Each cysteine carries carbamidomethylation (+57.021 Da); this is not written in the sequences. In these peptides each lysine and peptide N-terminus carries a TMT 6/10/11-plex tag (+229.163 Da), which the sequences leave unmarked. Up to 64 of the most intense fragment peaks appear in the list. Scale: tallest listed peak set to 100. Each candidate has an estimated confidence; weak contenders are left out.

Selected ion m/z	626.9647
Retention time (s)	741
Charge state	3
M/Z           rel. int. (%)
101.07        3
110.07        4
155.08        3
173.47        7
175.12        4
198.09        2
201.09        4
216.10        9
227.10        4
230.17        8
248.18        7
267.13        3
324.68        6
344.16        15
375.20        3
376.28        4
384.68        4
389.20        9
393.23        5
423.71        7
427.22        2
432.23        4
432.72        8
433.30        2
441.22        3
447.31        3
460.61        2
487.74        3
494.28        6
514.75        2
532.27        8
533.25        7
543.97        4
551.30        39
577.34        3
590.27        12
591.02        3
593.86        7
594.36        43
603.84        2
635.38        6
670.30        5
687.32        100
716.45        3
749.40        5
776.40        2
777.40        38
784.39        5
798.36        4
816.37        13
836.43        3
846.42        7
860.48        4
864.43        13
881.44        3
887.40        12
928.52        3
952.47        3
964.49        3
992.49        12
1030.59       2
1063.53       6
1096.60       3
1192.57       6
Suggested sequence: YTGPESQAEPGPCTR, probability 0.99
PTMs: only the fixed ones | Mass error: -3.1 ppm | Explained intensity: 66% | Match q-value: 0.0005 | Protein: chitinase (CTHT_0037570, G0S7Z7) | Residues: 449-463 | Species: Chaetomium thermophilum | Neutral mass: 1877.872 Da | Stretches of unproven order: P4-E5, P12-T14
Ion assignments:
m/z 101.07: Q immonium
m/z 155.08: int GP
m/z 175.12: y_1
m/z 198.09: int SQ-H2O
m/z 201.09: int AE
m/z 216.10: int SQ
m/z 227.10: int PE
m/z 230.17: cleaved tag
m/z 267.13: y_4^2
m/z 344.16: y_6^2
m/z 393.23: b_1
m/z 494.28: b_2
m/z 533.25: y_4
m/z 551.30: b_3
m/z 590.27: y_5
m/z 670.30: y_6-NH3
m/z 687.32: y_6
m/z 749.40: a_5
m/z 777.40: b_5
m/z 798.36: y_7-H2O
m/z 816.37: y_7
m/z 836.43: a_6
m/z 846.42: b_6-H2O
m/z 864.43: b_6
m/z 887.40: y_8
m/z 964.49: a_7
m/z 992.49: b_7
m/z 1063.53: b_8
m/z 1192.57: b_9

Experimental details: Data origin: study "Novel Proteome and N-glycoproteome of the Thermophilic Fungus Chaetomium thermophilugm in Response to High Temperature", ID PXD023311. The sample analysed here came from Thermochaetoides thermophila. Recorded for this sample: strain: CGMCC 3.17990; material: mycelium; medium: CCM medium; time: 3 days growth; temperature: 30, 50 and 55 °C mixed in one TMT set; fraction: 5. Enzyme used for proteolysis: trypsin. Precursors were fragmented using HCD; instrument: Q Exactive Plus.